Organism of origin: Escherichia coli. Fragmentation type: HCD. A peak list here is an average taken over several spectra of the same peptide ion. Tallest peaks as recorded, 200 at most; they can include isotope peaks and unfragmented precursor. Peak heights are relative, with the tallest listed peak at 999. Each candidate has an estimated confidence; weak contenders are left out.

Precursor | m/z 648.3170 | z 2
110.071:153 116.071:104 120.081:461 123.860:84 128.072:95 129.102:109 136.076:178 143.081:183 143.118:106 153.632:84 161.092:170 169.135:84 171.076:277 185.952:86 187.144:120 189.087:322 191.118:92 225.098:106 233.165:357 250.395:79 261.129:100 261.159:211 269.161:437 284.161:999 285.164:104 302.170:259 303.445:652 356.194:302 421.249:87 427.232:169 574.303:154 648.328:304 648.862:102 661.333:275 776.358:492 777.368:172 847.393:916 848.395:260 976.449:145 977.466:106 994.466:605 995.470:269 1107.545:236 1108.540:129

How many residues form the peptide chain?
Number of residues: 12.

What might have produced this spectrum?
STLFADSFASHL - 99%

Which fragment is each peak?
269.16 -> y(2); 356.19 -> y(3); 427.23 -> y(4); 574.30 -> y(5); 661.33 -> y(6); 776.36 -> y(7); 847.39 -> y(8); 994.47 -> y(9); 1107.55 -> y(10); 189.09 -> b(2); 302.17 -> b(3); 976.45 -> y(9)-H2O; 171.08 -> b(2)-H2O; 284.16 -> b(3)-H2O; 161.09 -> a(2); 225.10 -> internal SH; 233.17 -> internal LF-CO; 261.16 -> internal LF; 110.07 -> immonium H; 120.08 -> immonium F; 285.16 -> b(3)-H2O 13C; 777.37 -> y(7) 13C; 848.40 -> y(8) 13C; 977.47 -> y(9)-H2O 13C; 995.47 -> y(9) 13C; 1108.54 -> y(10) 13C

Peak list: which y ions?
y2, y3, y4, y5, y6, y7, y8, y9 and y10.